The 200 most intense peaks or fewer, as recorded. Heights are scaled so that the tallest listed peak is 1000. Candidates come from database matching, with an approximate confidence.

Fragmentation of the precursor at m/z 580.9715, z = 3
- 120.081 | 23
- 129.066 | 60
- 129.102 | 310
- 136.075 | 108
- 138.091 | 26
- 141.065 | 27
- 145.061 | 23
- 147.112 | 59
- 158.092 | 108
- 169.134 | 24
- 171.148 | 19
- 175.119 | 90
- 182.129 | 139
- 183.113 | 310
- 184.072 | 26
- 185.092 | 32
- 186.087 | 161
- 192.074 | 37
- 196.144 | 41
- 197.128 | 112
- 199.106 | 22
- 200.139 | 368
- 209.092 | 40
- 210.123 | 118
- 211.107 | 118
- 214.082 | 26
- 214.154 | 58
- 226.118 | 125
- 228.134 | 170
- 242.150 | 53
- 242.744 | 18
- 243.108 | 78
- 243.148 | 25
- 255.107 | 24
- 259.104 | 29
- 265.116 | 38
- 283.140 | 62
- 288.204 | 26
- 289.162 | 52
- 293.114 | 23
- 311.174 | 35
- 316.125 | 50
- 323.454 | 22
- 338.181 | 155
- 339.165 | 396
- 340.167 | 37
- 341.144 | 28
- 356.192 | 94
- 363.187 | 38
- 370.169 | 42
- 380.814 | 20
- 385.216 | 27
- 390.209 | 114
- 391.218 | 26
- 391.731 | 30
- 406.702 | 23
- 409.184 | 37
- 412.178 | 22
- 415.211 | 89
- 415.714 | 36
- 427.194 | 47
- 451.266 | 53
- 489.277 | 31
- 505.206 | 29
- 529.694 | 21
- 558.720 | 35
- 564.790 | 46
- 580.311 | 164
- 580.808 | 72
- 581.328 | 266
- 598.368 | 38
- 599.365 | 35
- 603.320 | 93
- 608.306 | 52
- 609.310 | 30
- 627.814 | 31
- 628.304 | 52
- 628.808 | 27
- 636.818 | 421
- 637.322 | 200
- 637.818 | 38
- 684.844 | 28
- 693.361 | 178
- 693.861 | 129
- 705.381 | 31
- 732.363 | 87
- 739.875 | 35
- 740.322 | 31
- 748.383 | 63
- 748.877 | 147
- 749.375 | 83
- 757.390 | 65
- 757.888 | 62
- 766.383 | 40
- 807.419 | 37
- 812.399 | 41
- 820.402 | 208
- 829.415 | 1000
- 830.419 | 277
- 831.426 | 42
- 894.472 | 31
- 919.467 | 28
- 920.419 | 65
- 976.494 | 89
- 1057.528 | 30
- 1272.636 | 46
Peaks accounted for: [(175.119, "y1"), (289.162, "y2"), (390.209, "y3"), (489.277, "y4"), (603.320, "y5"), (732.363, "y6"), (829.415, "y7"), (415.211, "y7^2"), (564.790, "y10^2"), (608.306, "y11^2"), (1272.636, "y12"), (636.818, "y12^2"), (693.361, "y13^2"), (757.390, "y14^2"), (228.134, "b2"), (356.192, "b3"), (158.092, "y1-17"), (406.702, "y7-17^2"), (627.814, "y12-18^2"), (628.304, "y12-17^2"), (684.844, "y13-17^2"), (748.383, "y14-18^2"), (748.877, "y14-17^2"), (210.123, "b2-18"), (211.107, "b2-17"), (338.181, "b3-18"), (339.165, "b3-17"), (451.266, "b4-18"), (766.383, "b8-18"), (894.472, "b9-18"), (200.139, "a2"), (145.061, "internal GS"), (214.154, "internal QI-28"), (242.150, "internal QI"), (259.104, "internal SGN"), (316.125, "internal GSGN"), (341.144, "internal PEN"), (340.167, "b3-17+i"), (415.714, "y7^2+i"), (628.808, "y12-17^2+i"), (637.322, "y12^2+i"), (637.818, "y12^2+2i"), (693.861, "y13^2+i"), (749.375, "y14-17^2+i"), (757.888, "y14^2+i"), (830.419, "y7+i"), (831.426, "y7+2i")]
Possible identities:
1. QVQIGSGNKPENVTNR [99%]
Cleavages seen: 12 of 15
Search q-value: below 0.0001
Neutral mass: 1739.893 Da

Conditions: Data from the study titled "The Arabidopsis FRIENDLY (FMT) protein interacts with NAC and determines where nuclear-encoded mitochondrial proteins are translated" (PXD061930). Taxonomy: Arabidopsis thaliana. Conditions of this sample: material: seedlings; time: 8 days growth, 6 h biotin labelling; medium: liquid medium; extract: streptavidin-purified biotinylated proteins, on-bead trypsin digest. Proteolysis was carried out with trypsin. The instrument used was Q Exactive Plus.